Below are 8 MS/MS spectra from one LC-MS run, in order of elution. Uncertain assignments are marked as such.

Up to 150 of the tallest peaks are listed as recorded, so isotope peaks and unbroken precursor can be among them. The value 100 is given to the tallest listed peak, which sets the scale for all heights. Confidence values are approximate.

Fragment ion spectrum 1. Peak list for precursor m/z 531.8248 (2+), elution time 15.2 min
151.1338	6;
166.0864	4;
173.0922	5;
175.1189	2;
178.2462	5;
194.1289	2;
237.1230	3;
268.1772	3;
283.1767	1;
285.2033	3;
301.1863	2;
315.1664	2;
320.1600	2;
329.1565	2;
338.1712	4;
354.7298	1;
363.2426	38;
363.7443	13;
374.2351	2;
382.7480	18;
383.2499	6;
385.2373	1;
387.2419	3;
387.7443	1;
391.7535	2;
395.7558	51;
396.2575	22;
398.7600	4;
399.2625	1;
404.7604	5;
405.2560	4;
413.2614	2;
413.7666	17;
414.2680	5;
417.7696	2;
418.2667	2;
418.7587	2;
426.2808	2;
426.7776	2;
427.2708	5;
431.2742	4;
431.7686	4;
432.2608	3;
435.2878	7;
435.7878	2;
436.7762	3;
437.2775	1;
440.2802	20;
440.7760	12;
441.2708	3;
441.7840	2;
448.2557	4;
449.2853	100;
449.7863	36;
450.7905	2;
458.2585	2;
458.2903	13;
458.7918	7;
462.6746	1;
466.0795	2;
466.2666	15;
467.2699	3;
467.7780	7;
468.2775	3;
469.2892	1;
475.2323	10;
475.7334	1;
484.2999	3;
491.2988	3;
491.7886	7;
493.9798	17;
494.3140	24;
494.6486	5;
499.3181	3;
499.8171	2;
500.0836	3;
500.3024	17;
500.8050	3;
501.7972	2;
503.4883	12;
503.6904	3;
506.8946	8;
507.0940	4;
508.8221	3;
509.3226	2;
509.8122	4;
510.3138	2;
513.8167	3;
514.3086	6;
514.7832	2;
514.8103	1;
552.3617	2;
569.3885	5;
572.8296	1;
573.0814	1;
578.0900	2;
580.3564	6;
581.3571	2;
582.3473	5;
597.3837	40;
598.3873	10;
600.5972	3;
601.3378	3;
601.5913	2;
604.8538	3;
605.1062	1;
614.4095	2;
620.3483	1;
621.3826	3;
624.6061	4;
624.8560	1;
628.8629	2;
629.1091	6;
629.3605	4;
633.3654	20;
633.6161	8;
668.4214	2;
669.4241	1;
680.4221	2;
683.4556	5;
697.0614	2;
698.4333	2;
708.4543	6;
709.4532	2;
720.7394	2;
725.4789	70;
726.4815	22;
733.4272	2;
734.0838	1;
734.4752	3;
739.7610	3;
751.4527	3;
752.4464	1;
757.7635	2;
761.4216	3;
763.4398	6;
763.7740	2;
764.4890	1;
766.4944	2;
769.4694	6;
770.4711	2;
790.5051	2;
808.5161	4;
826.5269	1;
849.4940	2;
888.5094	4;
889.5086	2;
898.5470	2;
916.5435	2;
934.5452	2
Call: KRQAIKTAF
Assignment confidence: 0.99
Stretches of unproven order: none
Peak assignments:
y1 166.0864
y2 237.1230
y3 338.1712
y4 466.2666
y8 934.5452
y8++ 467.7780
b2 285.2033
b3 413.2614
b4 484.2999
b5 597.3837
b6 725.4789
b6++ 363.2426
b7 826.5269
b7++ 413.7666
b8++ 449.2853
y3-H2O 320.1600
y4-H2O 448.2557
y6-NH3 633.3654
y7-NH3 761.4216
y8-H2O 916.5435
b2-NH3 268.1772
b5-NH3 580.3564
b6-NH3 708.4543
b6-NH3++ 354.7298
b7-H2O 808.5161
b7-H2O++ 404.7604
b7-NH3++ 405.2560
b8-H2O++ 440.2802
b8-NH3++ 440.7760
a5 569.3885
internal-TA 173.0922
internal-KTA-H2O 283.1767
internal-KTA 301.1863
internal-AIKT 414.2680
internal-RQAI 469.2892
b6++ M+1 363.7443
b8++ M+1 449.7863
y4 M+1 467.2699
y8++ M+1 468.2775
b5-NH3 M+1 581.3571
b5 M+1 598.3873
b6-NH3 M+1 709.4532
b6 M+1 726.4815

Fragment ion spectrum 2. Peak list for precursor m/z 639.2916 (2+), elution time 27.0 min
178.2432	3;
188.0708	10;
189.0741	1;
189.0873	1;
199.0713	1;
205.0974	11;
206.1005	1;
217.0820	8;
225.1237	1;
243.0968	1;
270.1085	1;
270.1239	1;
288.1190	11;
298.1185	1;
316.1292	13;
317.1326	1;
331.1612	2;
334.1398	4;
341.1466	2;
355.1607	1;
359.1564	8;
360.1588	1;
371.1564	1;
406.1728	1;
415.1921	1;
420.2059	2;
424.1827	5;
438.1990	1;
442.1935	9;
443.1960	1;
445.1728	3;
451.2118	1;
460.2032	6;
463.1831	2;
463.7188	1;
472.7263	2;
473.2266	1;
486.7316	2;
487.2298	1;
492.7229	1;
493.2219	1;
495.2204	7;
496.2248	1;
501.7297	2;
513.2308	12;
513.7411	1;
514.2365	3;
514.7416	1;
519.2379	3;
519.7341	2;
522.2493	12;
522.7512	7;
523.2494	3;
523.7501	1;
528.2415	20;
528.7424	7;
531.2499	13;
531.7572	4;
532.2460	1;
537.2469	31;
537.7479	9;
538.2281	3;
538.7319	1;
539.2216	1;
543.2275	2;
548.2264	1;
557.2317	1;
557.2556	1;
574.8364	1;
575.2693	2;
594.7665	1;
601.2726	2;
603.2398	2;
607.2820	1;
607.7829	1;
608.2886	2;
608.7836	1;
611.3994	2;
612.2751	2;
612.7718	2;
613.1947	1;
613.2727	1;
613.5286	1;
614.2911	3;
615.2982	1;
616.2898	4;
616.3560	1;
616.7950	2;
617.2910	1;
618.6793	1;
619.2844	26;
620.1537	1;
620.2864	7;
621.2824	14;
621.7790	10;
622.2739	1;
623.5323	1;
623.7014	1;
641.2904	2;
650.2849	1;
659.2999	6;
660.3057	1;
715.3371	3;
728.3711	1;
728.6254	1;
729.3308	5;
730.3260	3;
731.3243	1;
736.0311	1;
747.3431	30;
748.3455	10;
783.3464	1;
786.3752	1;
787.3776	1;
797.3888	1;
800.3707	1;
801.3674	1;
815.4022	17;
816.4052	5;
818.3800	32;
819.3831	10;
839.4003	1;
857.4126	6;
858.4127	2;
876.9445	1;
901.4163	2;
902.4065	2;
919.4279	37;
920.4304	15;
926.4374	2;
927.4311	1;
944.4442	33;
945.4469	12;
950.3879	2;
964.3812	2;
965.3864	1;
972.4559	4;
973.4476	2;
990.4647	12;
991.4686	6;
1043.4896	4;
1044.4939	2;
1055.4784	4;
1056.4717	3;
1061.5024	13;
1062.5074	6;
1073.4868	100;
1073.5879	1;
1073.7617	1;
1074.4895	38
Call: SEAATAQREEW
Assignment confidence: 0.99
Stretches of unproven order: S1-E2
Peak assignments:
y1 205.0974
y2 334.1398
y3 463.1831
y4 619.2844
y5 747.3431
y6 818.3800
y7 919.4279
y8 990.4647
y9 1061.5024
b2 217.0820
b3 288.1190
b4 359.1564
b5 460.2032
b7 659.2999
b8 815.4022
b9 944.4442
b9++ 472.7263
b10 1073.4868
b10++ 537.2469
y2-H2O 316.1292
y3-H2O 445.1728
y4-H2O 601.2726
y5-H2O 729.3308
y6-H2O 800.3707
y7-H2O 901.4163
y7-NH3 902.4065
y7-H2O++ 451.2118
y8-H2O 972.4559
y8-H2O++ 486.7316
y9-H2O 1043.4896
y9-H2O++ 522.2493
b2-H2O 199.0713
b3-H2O 270.1085
b4-H2O 341.1466
b5-H2O 442.1935
b6-H2O 513.2308
b7-H2O 641.2904
b8-H2O 797.3888
b9-H2O 926.4374
b9-H2O++ 463.7188
b10-H2O 1055.4784
b10-H2O++ 528.2415
a2 189.0873
a4 331.1612
internal-REE 415.1921
y1 M+1 206.1005
y2-H2O M+1 317.1326
b4 M+1 360.1588
b5-H2O M+1 443.1960
b9++ M+1 473.2266
y8-H2O++ M+1 487.2298
b6-H2O M+1 514.2365
y9-H2O++ M+1 522.7512
y9-H2O++ M+2 523.2494
y9-H2O++ M+3 523.7501
b10-H2O++ M+1 528.7424
b10++ M+1 537.7479
y4 M+1 620.2864
b7 M+1 660.3057
y5 M+1 748.3455
y6-H2O M+1 801.3674
b8 M+1 816.4052
y6 M+1 819.3831
y7 M+1 920.4304
b9 M+1 945.4469
y8 M+1 991.4686
y9-H2O M+1 1044.4939
y9 M+1 1062.5074
b10 M+1 1074.4895

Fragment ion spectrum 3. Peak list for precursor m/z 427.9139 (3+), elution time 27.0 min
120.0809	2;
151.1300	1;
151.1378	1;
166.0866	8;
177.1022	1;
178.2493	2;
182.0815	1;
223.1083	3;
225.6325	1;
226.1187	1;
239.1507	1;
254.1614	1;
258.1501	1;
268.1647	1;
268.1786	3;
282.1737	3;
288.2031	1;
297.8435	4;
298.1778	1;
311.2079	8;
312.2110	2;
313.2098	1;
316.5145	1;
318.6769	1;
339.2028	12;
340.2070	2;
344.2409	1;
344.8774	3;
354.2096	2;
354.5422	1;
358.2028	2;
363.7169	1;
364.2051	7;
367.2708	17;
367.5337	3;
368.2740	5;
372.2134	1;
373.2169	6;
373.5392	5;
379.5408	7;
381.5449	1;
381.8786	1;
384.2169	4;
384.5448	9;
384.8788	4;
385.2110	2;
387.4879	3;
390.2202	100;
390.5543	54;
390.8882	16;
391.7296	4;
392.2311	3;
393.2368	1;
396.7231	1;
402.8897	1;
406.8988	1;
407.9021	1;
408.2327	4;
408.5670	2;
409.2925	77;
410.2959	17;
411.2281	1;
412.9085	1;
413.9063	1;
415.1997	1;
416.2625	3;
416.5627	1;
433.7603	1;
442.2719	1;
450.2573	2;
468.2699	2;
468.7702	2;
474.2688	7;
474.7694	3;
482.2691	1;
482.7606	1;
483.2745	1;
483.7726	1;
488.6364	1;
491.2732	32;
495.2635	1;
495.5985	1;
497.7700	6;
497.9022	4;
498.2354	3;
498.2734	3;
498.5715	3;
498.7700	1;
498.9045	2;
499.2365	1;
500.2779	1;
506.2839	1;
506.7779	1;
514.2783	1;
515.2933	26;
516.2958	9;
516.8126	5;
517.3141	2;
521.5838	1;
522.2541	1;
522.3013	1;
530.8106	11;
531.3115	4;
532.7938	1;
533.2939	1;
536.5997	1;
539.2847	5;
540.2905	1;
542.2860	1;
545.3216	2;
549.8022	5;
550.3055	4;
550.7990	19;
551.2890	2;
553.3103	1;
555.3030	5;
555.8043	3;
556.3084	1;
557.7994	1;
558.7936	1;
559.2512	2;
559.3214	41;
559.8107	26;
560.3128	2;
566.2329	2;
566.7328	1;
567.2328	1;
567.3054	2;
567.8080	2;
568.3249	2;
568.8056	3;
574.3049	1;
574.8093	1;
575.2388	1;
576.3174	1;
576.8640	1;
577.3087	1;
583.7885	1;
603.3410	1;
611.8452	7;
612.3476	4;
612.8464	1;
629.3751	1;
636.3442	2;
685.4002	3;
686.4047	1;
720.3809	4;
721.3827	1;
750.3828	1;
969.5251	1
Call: RRWGPNVQRL
Assignment confidence: 0.80
Lower-ranked matches: another sequence or form 0.20
Peak assignments:
y2 288.2031
y3 416.2625
y5 629.3751
y6++ 363.7169
y8 969.5251
b2 313.2098
b8++ 497.7700
b3-NH3 482.2691
b4-NH3 539.2847
b5-NH3 636.3442
b5-NH3++ 318.6769
b6-NH3 750.3828
b9-NH3++ 567.3054
b8++ M+1 498.2734
b4-NH3 M+1 540.2905
b9-NH3++ M+1 567.8080

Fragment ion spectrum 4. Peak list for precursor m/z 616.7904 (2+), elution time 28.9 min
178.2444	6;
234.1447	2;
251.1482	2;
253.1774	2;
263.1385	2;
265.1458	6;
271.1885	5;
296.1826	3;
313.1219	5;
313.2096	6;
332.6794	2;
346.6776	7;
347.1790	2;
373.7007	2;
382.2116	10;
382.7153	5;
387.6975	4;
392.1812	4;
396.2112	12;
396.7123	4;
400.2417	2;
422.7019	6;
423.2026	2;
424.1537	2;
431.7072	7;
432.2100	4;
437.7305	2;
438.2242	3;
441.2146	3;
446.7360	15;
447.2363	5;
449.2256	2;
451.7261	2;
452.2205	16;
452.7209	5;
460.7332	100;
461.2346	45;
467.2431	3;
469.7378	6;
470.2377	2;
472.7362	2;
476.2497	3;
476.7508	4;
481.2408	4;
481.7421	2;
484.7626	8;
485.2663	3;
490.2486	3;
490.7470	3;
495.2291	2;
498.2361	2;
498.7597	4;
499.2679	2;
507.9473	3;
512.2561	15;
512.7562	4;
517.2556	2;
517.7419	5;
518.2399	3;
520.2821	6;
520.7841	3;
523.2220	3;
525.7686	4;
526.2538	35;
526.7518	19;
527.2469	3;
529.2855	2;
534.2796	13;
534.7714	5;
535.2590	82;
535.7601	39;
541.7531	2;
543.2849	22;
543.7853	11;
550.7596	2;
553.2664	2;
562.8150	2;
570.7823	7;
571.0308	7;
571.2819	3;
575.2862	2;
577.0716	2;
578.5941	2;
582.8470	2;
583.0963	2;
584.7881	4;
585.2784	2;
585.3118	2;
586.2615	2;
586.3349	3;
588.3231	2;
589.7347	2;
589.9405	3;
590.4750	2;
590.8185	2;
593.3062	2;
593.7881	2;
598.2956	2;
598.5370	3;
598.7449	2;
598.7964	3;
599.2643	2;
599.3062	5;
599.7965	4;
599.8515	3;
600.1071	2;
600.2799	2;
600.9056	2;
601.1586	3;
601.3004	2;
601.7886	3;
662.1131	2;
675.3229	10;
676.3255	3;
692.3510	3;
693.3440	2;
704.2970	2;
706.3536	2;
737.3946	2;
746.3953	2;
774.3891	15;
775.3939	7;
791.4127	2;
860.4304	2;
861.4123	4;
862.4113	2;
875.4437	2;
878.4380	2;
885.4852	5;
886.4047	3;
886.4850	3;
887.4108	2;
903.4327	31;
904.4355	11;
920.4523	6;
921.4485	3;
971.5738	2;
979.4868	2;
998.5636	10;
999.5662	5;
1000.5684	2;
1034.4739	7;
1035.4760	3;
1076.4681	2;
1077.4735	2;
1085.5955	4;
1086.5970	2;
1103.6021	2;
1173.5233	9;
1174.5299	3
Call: RRSEYVEMY
Assignment confidence: 0.99
Stretches of unproven order: none
Peak assignments:
y2 313.1219
y5 704.2970
y8 1076.4681
b2 313.2096
b3 400.2417
b4 529.2855
b4++ 265.1458
b5 692.3510
b5++ 346.6776
b6 791.4127
b6++ 396.2112
b7 920.4523
b7++ 460.7332
b8++ 526.2538
y3-H2O 424.1537
y4-H2O 523.2220
b2-NH3 296.1826
b4-NH3 512.2561
b5-NH3 675.3229
b6-NH3 774.3891
b6-NH3++ 387.6975
b7-NH3 903.4327
b7-H2O++ 451.7261
b7-NH3++ 452.2205
b8-NH3 1034.4739
b8-NH3++ 517.7419
internal-YV 263.1385
internal-EYV 392.1812
b5++ M+1 347.1790
b6++ M+1 396.7123
b7-NH3++ M+1 452.7209
b7++ M+1 461.2346
b8-NH3++ M+1 518.2399
b8++ M+1 526.7518
b5-NH3 M+1 676.3255
b6-NH3 M+1 775.3939
b7-NH3 M+1 904.4355
b7 M+1 921.4485
b8-NH3 M+1 1035.4760
y8 M+1 1077.4735

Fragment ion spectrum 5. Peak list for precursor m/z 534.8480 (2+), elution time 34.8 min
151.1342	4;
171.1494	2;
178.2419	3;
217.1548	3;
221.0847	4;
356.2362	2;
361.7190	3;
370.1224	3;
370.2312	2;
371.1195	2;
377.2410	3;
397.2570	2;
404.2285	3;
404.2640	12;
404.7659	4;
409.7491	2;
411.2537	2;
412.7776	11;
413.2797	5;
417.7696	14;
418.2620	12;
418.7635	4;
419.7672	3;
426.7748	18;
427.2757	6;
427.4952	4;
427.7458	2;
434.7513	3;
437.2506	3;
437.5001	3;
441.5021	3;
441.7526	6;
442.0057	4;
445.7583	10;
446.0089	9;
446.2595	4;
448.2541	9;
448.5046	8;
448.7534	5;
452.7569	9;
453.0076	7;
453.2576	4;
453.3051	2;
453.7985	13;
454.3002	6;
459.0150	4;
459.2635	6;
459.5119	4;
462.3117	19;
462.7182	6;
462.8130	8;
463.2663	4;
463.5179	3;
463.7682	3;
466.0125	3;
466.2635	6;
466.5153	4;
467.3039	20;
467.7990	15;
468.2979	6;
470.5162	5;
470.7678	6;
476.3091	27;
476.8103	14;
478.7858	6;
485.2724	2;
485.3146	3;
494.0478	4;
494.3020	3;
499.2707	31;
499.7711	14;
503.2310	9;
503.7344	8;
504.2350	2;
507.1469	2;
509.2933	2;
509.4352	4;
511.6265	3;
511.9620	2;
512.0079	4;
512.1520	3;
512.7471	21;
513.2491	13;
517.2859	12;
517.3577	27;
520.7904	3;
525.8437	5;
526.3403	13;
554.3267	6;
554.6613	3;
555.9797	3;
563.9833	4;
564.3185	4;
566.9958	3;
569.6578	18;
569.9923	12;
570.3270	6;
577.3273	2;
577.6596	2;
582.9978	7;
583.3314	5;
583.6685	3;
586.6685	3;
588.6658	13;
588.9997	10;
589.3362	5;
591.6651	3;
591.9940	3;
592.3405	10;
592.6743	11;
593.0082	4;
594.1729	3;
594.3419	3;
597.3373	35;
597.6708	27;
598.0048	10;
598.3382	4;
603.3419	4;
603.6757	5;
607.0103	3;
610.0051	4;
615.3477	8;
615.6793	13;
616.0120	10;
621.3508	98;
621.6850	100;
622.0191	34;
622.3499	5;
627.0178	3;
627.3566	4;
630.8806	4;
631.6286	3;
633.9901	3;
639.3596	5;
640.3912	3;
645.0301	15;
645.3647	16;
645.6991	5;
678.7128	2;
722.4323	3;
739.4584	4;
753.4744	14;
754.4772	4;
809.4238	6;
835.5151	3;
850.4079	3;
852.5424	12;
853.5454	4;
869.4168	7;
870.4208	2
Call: QRNKLIVVV
Assignment confidence: 0.80
Lower-ranked matches: another sequence or form 0.20
Peak assignments:
y2 217.1548
b5 640.3912
b6 753.4744
b6++ 377.2410
b7 852.5424
b7++ 426.7748
b8++ 476.3091
b4-H2O 509.2933
b7-NH3 835.5151
b7-H2O++ 417.7696
b7-NH3++ 418.2620
b8-H2O++ 467.3039
b8-NH3++ 467.7990
precursor-H2O++ 525.8437
precursor-NH3++ 526.3403
b7-NH3++ M+1 418.7635
b7++ M+1 427.2757
b8-NH3++ M+1 468.2979
b8++ M+1 476.8103
b6 M+1 754.4772
b7 M+1 853.5454

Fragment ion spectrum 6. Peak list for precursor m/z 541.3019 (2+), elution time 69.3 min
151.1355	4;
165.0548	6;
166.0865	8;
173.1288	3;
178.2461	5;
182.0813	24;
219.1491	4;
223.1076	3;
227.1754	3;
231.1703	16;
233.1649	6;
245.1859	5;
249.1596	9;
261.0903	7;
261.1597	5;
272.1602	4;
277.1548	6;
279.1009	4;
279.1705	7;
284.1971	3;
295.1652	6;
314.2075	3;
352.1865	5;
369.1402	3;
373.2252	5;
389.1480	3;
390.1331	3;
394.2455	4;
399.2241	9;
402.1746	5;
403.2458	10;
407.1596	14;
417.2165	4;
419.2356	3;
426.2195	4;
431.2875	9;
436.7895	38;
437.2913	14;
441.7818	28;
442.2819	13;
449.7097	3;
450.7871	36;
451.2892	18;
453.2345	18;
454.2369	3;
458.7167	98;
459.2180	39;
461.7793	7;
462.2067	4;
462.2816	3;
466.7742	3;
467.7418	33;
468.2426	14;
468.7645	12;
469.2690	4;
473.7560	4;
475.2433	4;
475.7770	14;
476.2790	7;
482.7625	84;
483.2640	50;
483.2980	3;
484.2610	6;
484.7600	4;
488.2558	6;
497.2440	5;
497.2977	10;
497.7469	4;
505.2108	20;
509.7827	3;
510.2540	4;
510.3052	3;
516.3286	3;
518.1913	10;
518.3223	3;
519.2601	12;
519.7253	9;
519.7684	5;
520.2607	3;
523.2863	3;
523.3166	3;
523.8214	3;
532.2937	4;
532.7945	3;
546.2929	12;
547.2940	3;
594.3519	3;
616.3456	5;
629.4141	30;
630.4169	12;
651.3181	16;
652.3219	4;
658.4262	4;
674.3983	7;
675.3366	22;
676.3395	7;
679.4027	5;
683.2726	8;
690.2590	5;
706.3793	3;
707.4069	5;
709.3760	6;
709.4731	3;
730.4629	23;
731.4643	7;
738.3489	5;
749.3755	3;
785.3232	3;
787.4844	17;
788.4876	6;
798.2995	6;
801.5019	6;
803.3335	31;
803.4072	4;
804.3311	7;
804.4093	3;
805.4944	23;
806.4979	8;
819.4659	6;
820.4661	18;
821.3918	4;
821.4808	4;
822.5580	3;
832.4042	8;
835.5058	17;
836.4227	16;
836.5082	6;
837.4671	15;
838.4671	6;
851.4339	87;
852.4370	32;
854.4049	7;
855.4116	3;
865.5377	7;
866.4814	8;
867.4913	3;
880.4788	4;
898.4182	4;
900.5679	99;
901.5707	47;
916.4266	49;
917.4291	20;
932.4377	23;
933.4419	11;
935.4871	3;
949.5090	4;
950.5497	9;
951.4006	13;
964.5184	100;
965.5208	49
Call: KLMDYSLLV
Assignment confidence: 0.50
Lower-ranked matches: KIMDYSLLV 0.50
Peak assignments for the leading candidate:
y2 231.1703
y4 431.2875
y5 594.3519
y6 709.3760
b3 373.2252
b4 488.2558
b5 651.3181
b6 738.3489
b7 851.4339
b7++ 426.2195
b8 964.5184
b8++ 482.7625
y8-H2O 935.4871
b7-H2O++ 417.2165
b8-H2O++ 473.7560
precursor-H2O++ 532.2937
internal-SLL 314.2075
b8++ M+1 483.2640
precursor-H2O++ M+1 532.7945
b5 M+1 652.3219
b7 M+1 852.4370
b8 M+1 965.5208
Likely interfering peptide: FVRLLTGLY (2+, m/z 541.32): y1 182.0813, y2 295.1652, y3 352.1865, b3 403.2458, y4 453.2345, b4 516.3286, b5 629.4141, y6 679.4027, b6 730.4629, b7 787.4844, y7 835.5058, b8 900.5679

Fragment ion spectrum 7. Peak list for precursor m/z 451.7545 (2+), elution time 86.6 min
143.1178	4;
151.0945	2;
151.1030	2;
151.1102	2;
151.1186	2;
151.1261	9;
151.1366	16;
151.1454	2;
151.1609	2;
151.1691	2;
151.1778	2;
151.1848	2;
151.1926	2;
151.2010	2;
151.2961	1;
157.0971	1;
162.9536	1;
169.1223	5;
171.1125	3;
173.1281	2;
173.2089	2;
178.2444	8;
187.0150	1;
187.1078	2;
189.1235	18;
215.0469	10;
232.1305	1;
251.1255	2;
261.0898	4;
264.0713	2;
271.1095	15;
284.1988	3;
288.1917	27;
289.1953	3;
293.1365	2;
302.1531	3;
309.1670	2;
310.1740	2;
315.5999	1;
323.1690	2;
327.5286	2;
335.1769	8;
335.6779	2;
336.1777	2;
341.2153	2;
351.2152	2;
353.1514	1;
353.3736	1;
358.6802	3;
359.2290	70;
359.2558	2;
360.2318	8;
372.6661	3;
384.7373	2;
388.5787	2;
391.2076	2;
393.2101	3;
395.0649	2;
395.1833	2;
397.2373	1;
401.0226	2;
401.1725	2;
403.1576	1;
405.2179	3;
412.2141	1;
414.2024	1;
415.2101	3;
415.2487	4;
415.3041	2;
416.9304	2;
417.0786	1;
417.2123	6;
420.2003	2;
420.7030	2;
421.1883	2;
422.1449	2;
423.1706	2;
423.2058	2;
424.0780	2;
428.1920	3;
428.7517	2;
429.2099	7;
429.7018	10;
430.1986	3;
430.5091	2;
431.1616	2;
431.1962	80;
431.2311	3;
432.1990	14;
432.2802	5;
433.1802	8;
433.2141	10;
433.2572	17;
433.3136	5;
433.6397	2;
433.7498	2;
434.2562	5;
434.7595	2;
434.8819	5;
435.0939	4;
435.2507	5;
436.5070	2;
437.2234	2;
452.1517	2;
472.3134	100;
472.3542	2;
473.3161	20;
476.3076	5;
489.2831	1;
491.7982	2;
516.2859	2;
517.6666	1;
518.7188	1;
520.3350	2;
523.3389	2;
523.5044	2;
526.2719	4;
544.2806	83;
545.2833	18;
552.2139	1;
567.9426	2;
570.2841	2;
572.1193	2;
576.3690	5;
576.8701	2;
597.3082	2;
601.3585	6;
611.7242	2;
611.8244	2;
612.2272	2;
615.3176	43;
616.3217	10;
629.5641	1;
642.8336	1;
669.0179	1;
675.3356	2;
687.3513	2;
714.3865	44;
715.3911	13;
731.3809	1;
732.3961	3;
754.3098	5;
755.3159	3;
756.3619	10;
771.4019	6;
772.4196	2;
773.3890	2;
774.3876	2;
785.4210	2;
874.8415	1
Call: GIMELAVGL
Assignment confidence: 0.99
Stretches of unproven order: G1-I2
Peak assignments:
y2 189.1235
y3 288.1917
y4 359.2290
y5 472.3134
y6 601.3585
y7 732.3961
b2 171.1125
b3 302.1531
b4 431.1962
b5 544.2806
b6 615.3176
b7 714.3865
b8 771.4019
b5-H2O 526.2719
b6-H2O 597.3082
a2 143.1178
a5 516.2859
internal-VG 157.0971
internal-ME 261.0898
internal-LAV 284.1988
y3 M+1 289.1953
y4 M+1 360.2318
b4 M+1 432.1990
y5 M+1 473.3161
b5 M+1 545.2833
b6 M+1 616.3217
b7 M+1 715.3911

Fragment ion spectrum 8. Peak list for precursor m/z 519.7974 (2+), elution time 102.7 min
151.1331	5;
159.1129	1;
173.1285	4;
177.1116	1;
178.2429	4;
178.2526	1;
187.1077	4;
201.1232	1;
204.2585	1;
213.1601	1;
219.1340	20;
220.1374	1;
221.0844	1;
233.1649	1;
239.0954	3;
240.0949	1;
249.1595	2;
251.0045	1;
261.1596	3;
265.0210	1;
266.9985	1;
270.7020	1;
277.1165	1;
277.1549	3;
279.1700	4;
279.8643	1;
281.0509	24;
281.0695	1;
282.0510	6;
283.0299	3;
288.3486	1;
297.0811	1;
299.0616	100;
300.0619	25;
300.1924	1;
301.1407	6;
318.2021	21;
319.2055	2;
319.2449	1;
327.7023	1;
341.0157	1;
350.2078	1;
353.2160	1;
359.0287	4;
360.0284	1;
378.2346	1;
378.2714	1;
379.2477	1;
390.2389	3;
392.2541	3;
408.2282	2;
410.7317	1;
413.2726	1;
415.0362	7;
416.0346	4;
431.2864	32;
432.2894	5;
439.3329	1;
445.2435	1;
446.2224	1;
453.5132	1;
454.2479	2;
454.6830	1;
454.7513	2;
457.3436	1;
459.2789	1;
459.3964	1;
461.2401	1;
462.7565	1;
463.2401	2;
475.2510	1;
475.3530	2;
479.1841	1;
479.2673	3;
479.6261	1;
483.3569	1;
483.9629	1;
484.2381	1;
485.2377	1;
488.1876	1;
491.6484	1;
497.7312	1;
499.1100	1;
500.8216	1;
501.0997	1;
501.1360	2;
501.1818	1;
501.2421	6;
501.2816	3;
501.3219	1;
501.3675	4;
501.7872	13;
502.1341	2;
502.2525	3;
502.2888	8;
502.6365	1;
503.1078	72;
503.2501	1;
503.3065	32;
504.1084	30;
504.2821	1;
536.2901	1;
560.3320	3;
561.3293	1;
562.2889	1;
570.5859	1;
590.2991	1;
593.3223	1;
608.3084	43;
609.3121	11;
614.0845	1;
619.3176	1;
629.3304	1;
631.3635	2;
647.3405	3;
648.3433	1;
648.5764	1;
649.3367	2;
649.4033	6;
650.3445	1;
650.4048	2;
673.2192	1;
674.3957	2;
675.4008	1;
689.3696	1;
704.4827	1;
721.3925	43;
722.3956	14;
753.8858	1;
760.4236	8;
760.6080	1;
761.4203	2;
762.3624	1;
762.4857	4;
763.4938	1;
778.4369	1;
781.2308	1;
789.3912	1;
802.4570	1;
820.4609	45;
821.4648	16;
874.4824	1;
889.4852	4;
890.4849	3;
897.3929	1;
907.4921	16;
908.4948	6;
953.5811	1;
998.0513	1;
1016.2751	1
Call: FLFAEIVSI
Assignment confidence: 0.99
Stretches of unproven order: F1-L2
Peak assignments:
y2 219.1340
y3 318.2021
y4 431.2864
y5 560.3320
y6 631.3635
y7 778.4369
b2 261.1596
b3 408.2282
b4 479.2673
b5 608.3084
b6 721.3925
b7 820.4609
b8 907.4921
y2-H2O 201.1232
y3-H2O 300.1924
y4-H2O 413.2726
y7-H2O 760.4236
b5-H2O 590.2991
b7-H2O 802.4570
b8-H2O 889.4852
a2 233.1649
internal-VS-CO 159.1129
internal-VS 187.1077
internal-IV 213.1601
internal-LFAE 461.2401
y2 M+1 220.1374
y3 M+1 319.2055
y4 M+1 432.2894
b5 M+1 609.3121
b6 M+1 722.3956
y7-H2O M+1 761.4203
b7 M+1 821.4648
b8-H2O M+1 890.4849
b8 M+1 908.4948

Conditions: Taxonomy: Homo sapiens. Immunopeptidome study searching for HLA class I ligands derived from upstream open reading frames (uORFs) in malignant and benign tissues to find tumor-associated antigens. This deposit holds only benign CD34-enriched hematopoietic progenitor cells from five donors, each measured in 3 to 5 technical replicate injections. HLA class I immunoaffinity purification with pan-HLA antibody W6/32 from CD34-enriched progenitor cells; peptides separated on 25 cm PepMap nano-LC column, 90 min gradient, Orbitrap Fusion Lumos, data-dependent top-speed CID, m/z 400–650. Experimental condition: material: CD34-enriched hematopoietic progenitor cells from mobilized blood; clinical group: benign (no hematological malignancy); extract: HLA class I peptides (W6/32 immunoaffinity); method: nano-LC-MS/MS, Orbitrap Fusion Lumos, CID, positive. No protease was used to prepare these peptides. Which fragmentation method? CID.